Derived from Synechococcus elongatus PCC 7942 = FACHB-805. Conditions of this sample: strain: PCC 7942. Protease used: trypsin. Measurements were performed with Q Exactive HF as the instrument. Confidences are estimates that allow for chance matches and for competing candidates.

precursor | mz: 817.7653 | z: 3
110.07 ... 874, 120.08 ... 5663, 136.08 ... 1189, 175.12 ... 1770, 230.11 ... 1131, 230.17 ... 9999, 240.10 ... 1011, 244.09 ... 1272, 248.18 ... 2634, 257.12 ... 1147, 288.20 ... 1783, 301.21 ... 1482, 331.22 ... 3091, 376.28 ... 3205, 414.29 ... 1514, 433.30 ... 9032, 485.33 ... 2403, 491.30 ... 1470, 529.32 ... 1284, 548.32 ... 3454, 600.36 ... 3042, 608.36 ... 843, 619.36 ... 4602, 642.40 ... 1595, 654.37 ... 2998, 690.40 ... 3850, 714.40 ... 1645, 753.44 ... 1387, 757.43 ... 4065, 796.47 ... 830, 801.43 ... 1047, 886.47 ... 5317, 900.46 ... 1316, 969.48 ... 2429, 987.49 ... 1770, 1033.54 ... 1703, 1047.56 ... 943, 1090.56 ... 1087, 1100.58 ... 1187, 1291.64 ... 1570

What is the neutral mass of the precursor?
That works out to 2450.274 Da: (m/z − 1.00728) × 3.

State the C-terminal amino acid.
Lysine, K.

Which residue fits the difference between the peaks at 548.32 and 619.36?
Subtraction gives 71.04, which matches the residue mass of alanine (A) (71.04).

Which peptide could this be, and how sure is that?
#1 (+229.16)-TPTLDEFGSNLTQQAADGK(+229.16) (confidence 99%)

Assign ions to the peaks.
- cleaved tag, 230.17
- y2, 433.30
- Imm-F, 120.08
- b6, 886.47
- y4, 619.36
- b5, 757.43
- y5, 690.40
- y3, 548.32
- y1, 376.28
- b1, 331.22
- b7, 1033.54
- b4, 642.40
- b10, 1291.64
- b3, 529.32
- internal ADG, 244.09
- internal QQ, 257.12
- internal TQ, 230.11
- b8, 1090.56
- y6-NH3, 801.43
- y8, 1047.56

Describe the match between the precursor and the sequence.
Error +1.9 ppm vs. calculated m/z 817.7638.